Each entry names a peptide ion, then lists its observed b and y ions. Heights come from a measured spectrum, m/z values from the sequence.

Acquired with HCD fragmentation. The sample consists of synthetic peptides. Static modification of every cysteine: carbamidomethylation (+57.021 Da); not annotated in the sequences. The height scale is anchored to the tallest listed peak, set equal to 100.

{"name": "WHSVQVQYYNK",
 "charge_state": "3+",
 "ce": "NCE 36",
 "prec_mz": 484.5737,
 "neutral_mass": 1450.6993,
 "m_z": [147.113, 255.627, 261.156, 319.656, 324.146, 411.178, 424.219, 510.246, 587.282, 638.305, 715.341, 737.373, 814.409],
 "abundance": [24, 2, 76, 8, 100, 38, 52, 28, 58, 49, 14, 12, 7],
 "annotation": ["y1", "b4²⁺", "y2", "b5²⁺", "b2", "b3", "y3", "b4", "y4", "b5", "y5", "b6", "y6"]}

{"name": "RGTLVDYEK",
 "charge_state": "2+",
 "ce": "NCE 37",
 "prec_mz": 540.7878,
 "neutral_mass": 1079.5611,
 "m_z": [147.113, 276.155, 315.178, 428.262, 439.219, 527.330, 554.246, 642.357, 805.420, 934.463],
 "abundance": [28, 8, 2, 11, 10, 10, 2, 100, 17, 14],
 "annotation": ["y1", "y2", "b3", "b4", "y3", "b5", "y4", "b6", "b7", "b8"]}

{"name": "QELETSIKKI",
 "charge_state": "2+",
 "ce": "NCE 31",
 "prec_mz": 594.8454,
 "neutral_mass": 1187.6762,
 "m_z": [132.102, 258.108, 260.197, 345.231, 371.193, 388.292, 409.753, 466.295, 500.235, 501.376, 529.298, 588.408, 689.456, 818.498, 931.582, 1060.625],
 "abundance": [10, 60, 100, 4, 17, 52, 6, 15, 6, 13, 33, 29, 60, 59, 65, 12],
 "annotation": ["y1", "b2", "y2", "y6²⁺", "b3", "y3", "y7²⁺", "y8²⁺", "b4", "y4", "b9²⁺", "y5", "y6", "y7", "y8", "y9"]}

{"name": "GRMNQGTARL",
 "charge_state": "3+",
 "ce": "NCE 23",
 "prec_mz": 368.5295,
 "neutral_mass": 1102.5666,
 "m_z": [132.102, 214.130, 230.110, 230.648, 288.203, 294.140, 322.650, 323.188, 345.170, 359.240, 459.213, 460.288, 517.309, 587.272, 644.293],
 "abundance": [9, 18, 17, 6, 12, 14, 4, 2, 32, 79, 64, 71, 100, 8, 6],
 "annotation": ["y1", "b2", "b4²⁺", "y4²⁺", "y2", "b5²⁺", "b6²⁺", "y6²⁺", "b3", "y3", "b4", "y4", "y5", "b5", "b6"]}

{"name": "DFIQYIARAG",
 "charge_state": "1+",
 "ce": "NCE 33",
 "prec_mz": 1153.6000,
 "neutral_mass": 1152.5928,
 "m_z": [263.103, 303.178, 374.215, 376.187, 504.245, 650.362, 667.309, 778.421, 780.393, 851.430, 891.505, 1007.531, 1038.573, 1078.568],
 "abundance": [26, 7, 7, 34, 38, 5, 52, 5, 12, 4, 4, 26, 100, 7],
 "annotation": ["b2", "y3", "y4", "b3", "b4", "y6", "b5", "y7", "b6", "b7", "y8", "b8", "y9", "b9"]}

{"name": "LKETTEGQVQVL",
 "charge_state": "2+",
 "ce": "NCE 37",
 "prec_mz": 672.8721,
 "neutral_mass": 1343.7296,
 "m_z": [132.102, 231.170, 242.186, 351.687, 359.229, 371.229, 380.198, 444.227, 472.277, 493.761, 557.791, 573.324, 702.367, 759.388, 887.447, 986.515, 1114.574],
 "abundance": [37, 44, 23, 1, 4, 16, 3, 14, 11, 5, 2, 10, 24, 13, 100, 41, 22],
 "annotation": ["y1", "y2", "b2", "b6²⁺", "y3", "b3", "b7²⁺", "b8²⁺", "b4", "b9²⁺", "b10²⁺", "b5", "b6", "b7", "b8", "b9", "b10"]}